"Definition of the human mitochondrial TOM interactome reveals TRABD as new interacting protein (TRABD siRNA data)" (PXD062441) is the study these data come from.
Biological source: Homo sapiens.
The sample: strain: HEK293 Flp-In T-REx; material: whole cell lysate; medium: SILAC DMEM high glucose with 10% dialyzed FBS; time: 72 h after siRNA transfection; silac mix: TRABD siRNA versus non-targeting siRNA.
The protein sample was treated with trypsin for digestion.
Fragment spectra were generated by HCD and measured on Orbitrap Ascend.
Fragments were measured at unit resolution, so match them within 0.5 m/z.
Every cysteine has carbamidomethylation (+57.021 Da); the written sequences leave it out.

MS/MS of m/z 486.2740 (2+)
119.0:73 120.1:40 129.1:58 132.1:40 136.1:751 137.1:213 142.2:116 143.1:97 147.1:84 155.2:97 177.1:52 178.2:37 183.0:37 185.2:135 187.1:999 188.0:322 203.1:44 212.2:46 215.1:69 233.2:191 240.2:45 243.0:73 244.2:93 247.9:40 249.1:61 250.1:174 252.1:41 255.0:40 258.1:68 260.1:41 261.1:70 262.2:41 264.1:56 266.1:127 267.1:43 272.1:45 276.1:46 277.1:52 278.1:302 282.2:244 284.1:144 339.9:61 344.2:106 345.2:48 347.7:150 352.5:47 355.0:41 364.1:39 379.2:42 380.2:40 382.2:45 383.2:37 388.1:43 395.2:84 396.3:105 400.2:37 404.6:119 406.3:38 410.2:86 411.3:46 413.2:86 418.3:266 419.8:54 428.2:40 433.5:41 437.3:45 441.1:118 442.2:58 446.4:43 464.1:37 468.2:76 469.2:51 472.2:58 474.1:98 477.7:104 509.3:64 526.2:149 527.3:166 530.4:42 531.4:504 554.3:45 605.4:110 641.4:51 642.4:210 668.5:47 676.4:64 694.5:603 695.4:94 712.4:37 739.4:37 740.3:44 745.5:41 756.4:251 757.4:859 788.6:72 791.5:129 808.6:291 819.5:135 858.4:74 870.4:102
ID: YNYLK(+8.01)PR(+10.01)
Conf.: almost certain
Also possible: none in contention
Modified residues: a heavy SILAC label on K5 and a heavy SILAC label on R7; Molecular formula: C33[13C]12H68N6[15N]6O11; Calculated mass: 970.5355 Da; Error: -2.1 ppm; Explained intensity: 28%; Bonds covered: 6 of 6; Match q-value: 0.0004; Organism: Homo sapiens
Peak identities:
694.5,y5
531.4,y4
278.1,b2
808.6,y6
418.3,y3
282.2,y2
250.1,a2
347.7,y5^2+
185.2,y1
791.5,y6-17
266.1,y4^2+
441.1,b3
695.4,y5 iso1
413.2,a3
261.1,b2-17
554.3,b4
260.1,b2-18